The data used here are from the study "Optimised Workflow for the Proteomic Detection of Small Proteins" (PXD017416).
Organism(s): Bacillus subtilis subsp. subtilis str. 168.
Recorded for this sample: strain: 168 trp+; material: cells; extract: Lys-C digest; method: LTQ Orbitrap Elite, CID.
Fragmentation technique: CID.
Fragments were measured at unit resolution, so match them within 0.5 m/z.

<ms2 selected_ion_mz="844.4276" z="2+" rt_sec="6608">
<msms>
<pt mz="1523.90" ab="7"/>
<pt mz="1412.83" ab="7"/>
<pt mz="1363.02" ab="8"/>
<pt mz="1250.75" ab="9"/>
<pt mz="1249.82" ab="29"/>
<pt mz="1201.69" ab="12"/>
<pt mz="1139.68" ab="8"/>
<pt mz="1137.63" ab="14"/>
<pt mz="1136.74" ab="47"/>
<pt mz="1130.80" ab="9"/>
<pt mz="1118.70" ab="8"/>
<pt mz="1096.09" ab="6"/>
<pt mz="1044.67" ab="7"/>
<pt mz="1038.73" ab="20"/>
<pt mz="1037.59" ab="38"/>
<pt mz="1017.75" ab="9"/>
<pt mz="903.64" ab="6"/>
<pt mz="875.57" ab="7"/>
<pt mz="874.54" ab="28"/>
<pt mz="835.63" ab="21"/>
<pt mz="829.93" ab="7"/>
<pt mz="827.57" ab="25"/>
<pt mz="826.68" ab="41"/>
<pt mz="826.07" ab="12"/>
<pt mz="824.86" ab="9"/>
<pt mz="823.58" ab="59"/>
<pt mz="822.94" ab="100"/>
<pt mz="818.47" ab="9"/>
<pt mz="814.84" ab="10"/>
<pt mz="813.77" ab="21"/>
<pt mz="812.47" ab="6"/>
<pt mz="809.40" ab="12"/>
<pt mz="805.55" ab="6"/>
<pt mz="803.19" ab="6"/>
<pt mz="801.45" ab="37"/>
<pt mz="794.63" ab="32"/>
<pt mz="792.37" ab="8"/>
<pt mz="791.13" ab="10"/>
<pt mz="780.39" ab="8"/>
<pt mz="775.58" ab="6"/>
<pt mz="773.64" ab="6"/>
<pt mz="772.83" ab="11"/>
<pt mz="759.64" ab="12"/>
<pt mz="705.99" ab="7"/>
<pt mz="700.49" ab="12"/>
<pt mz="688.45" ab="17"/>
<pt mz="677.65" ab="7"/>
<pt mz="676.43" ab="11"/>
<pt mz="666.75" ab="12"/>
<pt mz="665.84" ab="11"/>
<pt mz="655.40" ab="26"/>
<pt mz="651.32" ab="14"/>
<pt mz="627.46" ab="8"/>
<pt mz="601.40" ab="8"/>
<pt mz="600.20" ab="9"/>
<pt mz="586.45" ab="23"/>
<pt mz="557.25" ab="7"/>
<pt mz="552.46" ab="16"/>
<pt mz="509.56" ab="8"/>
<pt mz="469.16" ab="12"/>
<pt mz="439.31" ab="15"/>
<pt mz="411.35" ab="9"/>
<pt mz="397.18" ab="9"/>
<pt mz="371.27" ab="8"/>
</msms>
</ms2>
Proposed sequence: [Carbamyl]-GPQIIVYDASMVSHK
Certainty: 85%
Chemical formula: C74H118N20O23S
Share of listed intensity explained: 36%
Bond coverage: 9 of 14
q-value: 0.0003
Protein's organism: Bacillus subtilis
Residues the ladder does not order: P2-I4, M11-V12, S13-K15
Peaks accounted for:
371.27 y3+
601.40 y5+
688.45 y6+
759.64 y7+
874.54 y8+
1037.59 y9+
1136.74 y10+
1249.82 y11+
794.63 y14++
439.31 b4+
552.46 b5+
1118.70 y10-H2O+
1201.69 b11-NH3+
1523.90 b14-H2O+
411.35 a4+
835.63 precursor-H2O++
875.57 y8+ iso1
1038.73 y9+ iso1
1137.63 y10+ iso1
1250.75 y11+ iso1